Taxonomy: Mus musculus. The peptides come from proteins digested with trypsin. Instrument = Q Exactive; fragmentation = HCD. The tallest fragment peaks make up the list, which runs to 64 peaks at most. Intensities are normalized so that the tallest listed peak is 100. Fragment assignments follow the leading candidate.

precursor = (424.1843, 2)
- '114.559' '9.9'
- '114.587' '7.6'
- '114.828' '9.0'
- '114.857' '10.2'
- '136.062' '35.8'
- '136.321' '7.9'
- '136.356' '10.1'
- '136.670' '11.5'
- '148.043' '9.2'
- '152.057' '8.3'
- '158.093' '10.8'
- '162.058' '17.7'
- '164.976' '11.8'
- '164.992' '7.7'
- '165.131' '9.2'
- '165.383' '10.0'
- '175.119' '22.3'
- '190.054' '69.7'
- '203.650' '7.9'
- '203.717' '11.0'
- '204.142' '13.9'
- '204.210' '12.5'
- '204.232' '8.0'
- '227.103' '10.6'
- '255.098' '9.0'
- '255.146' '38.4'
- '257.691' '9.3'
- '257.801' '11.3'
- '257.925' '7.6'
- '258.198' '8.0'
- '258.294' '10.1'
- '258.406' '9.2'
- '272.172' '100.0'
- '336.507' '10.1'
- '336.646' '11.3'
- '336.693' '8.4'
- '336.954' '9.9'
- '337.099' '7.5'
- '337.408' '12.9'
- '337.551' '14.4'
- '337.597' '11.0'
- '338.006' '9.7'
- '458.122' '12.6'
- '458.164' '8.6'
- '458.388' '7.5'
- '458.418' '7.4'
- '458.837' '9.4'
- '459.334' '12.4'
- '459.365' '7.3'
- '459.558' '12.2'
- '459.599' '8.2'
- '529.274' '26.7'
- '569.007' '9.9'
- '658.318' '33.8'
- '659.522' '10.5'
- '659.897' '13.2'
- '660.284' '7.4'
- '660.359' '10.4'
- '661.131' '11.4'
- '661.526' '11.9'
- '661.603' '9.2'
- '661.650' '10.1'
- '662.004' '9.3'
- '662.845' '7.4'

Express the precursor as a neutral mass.
846.354 Da. Working: subtract the proton mass 1.00728 from the m/z, then multiply by 2.

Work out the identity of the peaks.
y(1) 175.119
y(2) 272.172
y(5) 529.274
y(6) 658.318
b(1) 190.054
y(1)-NH3 158.093
y(2)-NH3 255.146
b(2)-CH4SO 255.098
a(1) 162.058

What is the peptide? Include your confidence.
{"[+42.0106]-M[+15.9949]EGAEPR": "probable, 95%"}